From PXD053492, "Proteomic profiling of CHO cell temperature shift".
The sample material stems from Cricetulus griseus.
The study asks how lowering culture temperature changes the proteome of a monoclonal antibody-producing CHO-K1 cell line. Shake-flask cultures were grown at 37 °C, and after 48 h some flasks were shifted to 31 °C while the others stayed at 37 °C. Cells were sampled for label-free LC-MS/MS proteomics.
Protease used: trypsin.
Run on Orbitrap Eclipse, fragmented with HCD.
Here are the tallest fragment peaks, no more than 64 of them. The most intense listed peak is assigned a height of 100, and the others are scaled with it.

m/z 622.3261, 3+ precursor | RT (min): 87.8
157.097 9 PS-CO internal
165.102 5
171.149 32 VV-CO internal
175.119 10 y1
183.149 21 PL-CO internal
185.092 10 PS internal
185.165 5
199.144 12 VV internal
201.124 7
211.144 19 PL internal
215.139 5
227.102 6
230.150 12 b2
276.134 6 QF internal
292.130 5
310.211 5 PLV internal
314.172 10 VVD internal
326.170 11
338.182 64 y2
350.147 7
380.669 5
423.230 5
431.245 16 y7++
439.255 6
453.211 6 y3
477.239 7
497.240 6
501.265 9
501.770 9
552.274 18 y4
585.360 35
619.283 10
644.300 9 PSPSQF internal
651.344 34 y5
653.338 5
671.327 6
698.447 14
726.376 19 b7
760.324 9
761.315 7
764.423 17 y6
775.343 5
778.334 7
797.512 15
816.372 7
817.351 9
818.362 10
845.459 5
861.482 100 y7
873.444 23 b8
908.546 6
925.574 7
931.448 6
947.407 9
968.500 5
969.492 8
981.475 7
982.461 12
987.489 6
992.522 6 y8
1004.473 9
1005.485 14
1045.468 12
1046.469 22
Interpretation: TKPSPSQFMPLVVDYR
Confidence in the match: 99%
Also possible: n/a
PTMs: none; Calculated mass: 1863.9553 Da; Mass error: +0.6 ppm; Precursor neutral mass: 1863.956 Da; Residues the ladder does not order: T1-K2, P3-Q7